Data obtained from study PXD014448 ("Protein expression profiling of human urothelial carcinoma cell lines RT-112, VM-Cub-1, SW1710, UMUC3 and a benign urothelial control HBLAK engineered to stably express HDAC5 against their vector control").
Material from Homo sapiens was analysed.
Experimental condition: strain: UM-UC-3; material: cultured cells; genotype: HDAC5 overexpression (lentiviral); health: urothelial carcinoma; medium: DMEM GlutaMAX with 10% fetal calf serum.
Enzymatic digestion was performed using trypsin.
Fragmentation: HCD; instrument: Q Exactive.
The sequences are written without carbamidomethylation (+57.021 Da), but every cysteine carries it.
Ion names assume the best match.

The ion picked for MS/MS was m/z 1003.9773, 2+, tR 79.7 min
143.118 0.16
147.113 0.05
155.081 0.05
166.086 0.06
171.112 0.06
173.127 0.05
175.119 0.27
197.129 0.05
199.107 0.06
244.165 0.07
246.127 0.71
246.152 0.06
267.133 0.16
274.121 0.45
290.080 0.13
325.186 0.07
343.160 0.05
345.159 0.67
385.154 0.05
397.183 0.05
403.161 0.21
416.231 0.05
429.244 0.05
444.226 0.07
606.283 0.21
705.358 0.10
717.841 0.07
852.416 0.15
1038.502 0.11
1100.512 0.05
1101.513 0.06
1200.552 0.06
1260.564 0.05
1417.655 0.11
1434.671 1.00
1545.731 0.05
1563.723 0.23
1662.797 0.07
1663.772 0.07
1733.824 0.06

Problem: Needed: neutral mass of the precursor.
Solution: Mass (neutral) 2005.940 Da, computed as (m/z − 1.00728) × 2.

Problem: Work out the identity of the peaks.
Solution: y(1) +R 175.119, y(6) 606.283, y(7) +V 705.358, y(8) +F 852.416, y(9) +W 1038.502, y(13) 1434.671, y(13)²⁺ 717.841, y(14) +E 1563.723, y(15) +V 1662.797, y(16) +A 1733.824, b(2) +CI 274.121, b(3) +A 345.159, b(4) +V 444.226, y(13)-NH3 1417.655, a(2) 246.127, a(4) 416.231, internal AV-CO 143.118, internal PG 155.081, internal AV 171.112, internal PGNQ 397.183

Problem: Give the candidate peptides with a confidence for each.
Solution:
* CIAVEPGNQWFVTGSADR: very strong, 99%

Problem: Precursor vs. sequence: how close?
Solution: Theoretical m/z 1003.9731; mass error +4.2 ppm.